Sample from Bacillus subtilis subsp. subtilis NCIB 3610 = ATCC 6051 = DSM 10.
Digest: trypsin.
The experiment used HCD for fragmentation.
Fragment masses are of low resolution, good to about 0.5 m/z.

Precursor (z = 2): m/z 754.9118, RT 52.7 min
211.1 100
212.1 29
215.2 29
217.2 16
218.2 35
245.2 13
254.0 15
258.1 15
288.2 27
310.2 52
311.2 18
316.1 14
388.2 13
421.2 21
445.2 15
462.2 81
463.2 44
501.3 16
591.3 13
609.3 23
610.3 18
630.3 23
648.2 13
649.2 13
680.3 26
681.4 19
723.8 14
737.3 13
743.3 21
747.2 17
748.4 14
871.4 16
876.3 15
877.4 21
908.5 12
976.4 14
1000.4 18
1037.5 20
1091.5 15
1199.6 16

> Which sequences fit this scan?
PIVYEQVAFPFAK (99%)

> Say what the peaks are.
[(218.2, "y2 +AK"), (462.2, "y4 +PF"), (609.3, "y5 +F"), (680.3, "y6 +A"), (1199.6, "y10"), (211.1, "b2 +PI"), (310.2, "b3 +V"), (591.3, "y5-H2O"), (445.2, "y4-NH3 or a4")]